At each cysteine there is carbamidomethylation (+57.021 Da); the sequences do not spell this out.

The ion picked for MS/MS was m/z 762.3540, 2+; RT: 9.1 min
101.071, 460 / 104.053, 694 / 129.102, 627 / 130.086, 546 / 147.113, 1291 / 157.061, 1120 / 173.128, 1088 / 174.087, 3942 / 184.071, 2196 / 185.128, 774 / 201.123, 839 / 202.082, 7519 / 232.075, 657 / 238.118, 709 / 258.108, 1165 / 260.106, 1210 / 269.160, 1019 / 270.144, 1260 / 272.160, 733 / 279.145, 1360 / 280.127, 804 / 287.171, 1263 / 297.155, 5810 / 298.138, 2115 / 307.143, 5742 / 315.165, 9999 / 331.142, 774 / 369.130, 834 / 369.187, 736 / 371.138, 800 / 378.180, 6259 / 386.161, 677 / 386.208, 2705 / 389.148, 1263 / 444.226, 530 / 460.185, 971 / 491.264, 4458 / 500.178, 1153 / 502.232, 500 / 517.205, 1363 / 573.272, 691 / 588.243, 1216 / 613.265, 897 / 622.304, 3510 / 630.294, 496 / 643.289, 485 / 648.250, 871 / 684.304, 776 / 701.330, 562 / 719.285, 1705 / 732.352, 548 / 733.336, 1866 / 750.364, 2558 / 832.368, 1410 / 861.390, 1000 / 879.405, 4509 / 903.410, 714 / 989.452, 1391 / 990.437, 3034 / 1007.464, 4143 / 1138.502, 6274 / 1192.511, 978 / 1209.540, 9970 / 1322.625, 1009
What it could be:
  NSIAMQEQMLACK - very high, 99%
PTMs: only the fixed ones | Formula: C61H106N18O21S3 | Calculated mass: 1522.6942 Da | Error: -0.5 ppm | Explained intensity: 82% | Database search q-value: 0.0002 | Observed mass: 1522.693 Da | Stretches of unproven order: N1-S2
Fragment annotation: 101.071 imm(Q) | 104.053 imm(M) | 129.102 y1-H2O+ | 130.086 y1-NH3+ | 147.113 y1+ | 173.128 int SI-CO | 174.087 a2+ | 184.071 b2-H2O+ | 185.128 int IA | 201.123 int SI | 202.082 b2+ | 232.075 int AC | 258.108 int QE | 260.106 int MQ | 272.160 int SIA | 287.171 a3+ | 297.155 b3-H2O+ | 298.138 b3-NH3+ | 307.143 y2+ | 315.165 b3+ | 331.142 int AMQ | 371.138 int MQE-H2O | 378.180 y3+ | 389.148 int MQE | 444.226 int IAMQ | 460.185 int AMQE | 491.264 y4+ | 502.232 int EQML | 517.205 int MQEQ | 622.304 y5+ | 733.336 y6-NH3+ | 750.364 y6+ | 861.390 y7-H2O+ | 879.405 y7+ | 989.452 y8-H2O+ | 990.437 y8-NH3+ | 1007.464 y8+ | 1138.502 y9+ | 1192.511 y10-NH3+ | 1209.540 y10+ | 1322.625 y11+

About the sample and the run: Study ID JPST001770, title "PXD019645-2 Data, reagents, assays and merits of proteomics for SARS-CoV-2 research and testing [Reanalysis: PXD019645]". Protein cleavage by trypsin. The instrument used was Orbitrap Fusion Lumos.